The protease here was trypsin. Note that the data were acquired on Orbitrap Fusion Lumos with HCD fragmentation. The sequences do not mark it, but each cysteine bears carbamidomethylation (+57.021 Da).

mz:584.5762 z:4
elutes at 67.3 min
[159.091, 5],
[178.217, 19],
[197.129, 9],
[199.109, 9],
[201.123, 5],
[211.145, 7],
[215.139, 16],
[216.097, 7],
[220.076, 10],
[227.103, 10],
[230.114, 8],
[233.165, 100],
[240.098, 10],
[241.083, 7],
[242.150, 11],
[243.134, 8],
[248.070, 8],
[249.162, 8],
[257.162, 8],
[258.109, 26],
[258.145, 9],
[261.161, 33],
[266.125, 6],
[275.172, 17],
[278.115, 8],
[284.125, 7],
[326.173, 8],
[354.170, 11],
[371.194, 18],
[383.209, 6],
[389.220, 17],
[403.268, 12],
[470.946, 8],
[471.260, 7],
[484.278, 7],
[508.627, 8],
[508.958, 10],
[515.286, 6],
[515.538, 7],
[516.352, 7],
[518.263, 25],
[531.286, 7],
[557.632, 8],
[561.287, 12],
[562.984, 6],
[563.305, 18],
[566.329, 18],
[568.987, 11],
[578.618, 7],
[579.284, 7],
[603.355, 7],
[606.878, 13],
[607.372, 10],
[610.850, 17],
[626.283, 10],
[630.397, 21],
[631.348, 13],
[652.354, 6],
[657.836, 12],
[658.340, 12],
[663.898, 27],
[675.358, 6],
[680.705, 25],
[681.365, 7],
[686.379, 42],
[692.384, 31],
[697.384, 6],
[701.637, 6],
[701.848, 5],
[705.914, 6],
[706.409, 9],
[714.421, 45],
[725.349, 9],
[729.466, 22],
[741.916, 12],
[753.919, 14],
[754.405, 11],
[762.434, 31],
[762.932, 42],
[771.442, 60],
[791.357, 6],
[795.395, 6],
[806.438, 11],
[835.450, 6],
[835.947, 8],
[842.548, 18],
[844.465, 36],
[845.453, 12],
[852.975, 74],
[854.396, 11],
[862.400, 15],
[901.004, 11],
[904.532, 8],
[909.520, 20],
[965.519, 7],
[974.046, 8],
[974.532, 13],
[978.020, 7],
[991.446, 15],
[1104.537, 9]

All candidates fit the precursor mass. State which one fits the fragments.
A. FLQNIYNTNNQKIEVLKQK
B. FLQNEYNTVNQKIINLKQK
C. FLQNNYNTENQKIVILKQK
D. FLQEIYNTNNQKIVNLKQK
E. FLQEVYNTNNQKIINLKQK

D; FLQEIYNTNNQKIVNLKQK.

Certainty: firm
Assignments:
233.17  a2
852.98  y14^2
771.44  y13^2
714.42  y12^2
762.93  y13-NH3^2
844.47  y14-NH3^2
261.16  b2
762.43  y13-H2O^2
692.38  y17^3
663.90  y11^2
258.11  internal QE
518.26  b4
729.47  y6
630.40  y5
909.52  y15^2
371.19  internal LQE
842.55  y7
275.17  y2
389.22  b3
215.14  internal EI-CO
606.88  y10^2
631.35  b5
403.27  y3
568.99  y14^3
242.15  internal LQ
901.00  y15-NH3^2
240.10  internal QE-H2O
258.15  y2-NH3
974.05  y16^2
243.13  internal EI
230.11  internal QE-CO
278.12  internal YN
257.16  y2-H2O
965.52  y16-NH3^2
216.10  internal NT
516.35  y4
484.28  internal LQEI
603.36  a5
705.91  y12-NH3^2